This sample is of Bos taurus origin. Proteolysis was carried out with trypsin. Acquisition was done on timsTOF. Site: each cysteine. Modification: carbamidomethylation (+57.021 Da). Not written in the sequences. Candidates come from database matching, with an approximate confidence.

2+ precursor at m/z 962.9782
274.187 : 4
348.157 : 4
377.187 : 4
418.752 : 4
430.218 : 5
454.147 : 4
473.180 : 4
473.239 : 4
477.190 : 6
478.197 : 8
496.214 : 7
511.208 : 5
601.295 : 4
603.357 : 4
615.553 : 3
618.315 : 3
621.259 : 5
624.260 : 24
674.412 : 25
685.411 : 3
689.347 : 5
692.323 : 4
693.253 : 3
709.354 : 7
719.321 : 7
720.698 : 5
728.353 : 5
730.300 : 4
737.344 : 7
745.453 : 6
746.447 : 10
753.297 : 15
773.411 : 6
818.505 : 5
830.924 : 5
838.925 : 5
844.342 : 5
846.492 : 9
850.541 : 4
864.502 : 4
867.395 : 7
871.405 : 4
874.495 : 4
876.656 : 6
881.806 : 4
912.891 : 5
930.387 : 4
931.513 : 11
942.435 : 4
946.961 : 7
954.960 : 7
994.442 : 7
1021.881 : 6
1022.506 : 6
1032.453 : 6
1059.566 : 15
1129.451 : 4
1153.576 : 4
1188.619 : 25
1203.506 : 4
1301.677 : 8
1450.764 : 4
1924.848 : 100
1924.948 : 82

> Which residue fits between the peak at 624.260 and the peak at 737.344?
The spacing comes out at 113.084. That corresponds to leucine or isoleucine (L/I), residue mass 113.084.

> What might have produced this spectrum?
TM(+15.99)VEFLEQGEATLSVVR
Confidence: 0.99
Next best: n/a

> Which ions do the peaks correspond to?
precursor = 1924.948, y6 = 674.412, y11 = 1188.619, b5 = 624.260, y10 = 1059.566, y9 = 931.513, y12 = 1301.677, b8 = 994.442, b6 = 737.344, a6 = 709.354, y7 = 745.453, b4 = 477.190, y15²⁺ = 838.925, y8 = 874.495, y2 = 274.187, b3 = 348.157

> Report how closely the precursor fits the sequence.
From the calculated m/z, 962.9879, an error of -10.0 ppm follows.

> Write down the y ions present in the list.
y2, y6, y7, y8, y9, y10, y11, y12 and y15.

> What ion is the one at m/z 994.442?
That's b8 at m/z 994.442, in other words the first 8 residues (TMVEFLEQ), charge 1+.

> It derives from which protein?
Oxaloacetate tautomerase FAHD2B, mitochondrial (FAHD2B, Q2KIB0), residues 65 to 81; the same sequence is also encoded elsewhere (other genes: 1).